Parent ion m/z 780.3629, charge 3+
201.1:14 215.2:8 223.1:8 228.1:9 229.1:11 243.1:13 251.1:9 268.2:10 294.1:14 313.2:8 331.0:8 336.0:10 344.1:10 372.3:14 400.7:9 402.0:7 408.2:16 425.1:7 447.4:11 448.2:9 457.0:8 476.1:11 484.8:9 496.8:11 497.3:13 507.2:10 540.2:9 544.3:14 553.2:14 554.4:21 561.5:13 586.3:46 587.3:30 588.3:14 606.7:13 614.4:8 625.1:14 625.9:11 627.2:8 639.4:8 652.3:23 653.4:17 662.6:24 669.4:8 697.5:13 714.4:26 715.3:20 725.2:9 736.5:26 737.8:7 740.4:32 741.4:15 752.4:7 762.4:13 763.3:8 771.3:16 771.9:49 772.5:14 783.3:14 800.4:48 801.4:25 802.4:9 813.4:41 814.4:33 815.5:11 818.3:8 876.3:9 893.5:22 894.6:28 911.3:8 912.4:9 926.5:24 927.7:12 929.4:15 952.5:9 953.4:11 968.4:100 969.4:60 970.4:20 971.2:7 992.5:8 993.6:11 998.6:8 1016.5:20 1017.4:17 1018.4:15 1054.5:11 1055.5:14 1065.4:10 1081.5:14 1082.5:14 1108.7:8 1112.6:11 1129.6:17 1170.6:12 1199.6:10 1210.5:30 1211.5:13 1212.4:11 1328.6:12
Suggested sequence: HLDGSDDLDIELSEPYM[+15.9949]VFK
How sure: 99%
Mods: oxidation on M17 | Molecular formula: C103H155N23O37S | Monoisotopic mass: 2338.0675 Da | Mass error: -0.3 ppm | Intensity explained: 29% | Cleavages seen: 11 of 19 | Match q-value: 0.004 | Order not shown by the fragments: H1-L2, D3-D6, L8-D9, P15-Y16, M17-V18, F19-K20
Assigned peaks: 294.1 y2; 540.2 y4; 800.4 y6; 400.7 y6++; 929.4 y7; 1016.5 y8; 1129.6 y9; 251.1 b2; 313.2 b6++; 740.4 b7; 968.4 b9; 484.8 b9++; 1081.5 b10; 1210.5 b11; 911.3 y7-H2O; 912.4 y7-NH3; 1112.6 y9-NH3; 741.4 b7 13C; 801.4 y6 13C; 969.4 b9 13C; 1211.5 b11 13C

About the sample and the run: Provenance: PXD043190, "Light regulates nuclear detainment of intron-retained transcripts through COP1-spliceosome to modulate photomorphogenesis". The sample derives from Arabidopsis thaliana. Experimental condition: genotype: DCS6 overexpression (YFP tag); treatment: immunoprecipitation bait DCS6 (YFP tag). Digestion of the proteins employed trypsin. MS2 spectra: HCD, acquired on Orbitrap Fusion. MS2 resolution: low (0.5 m/z tolerance).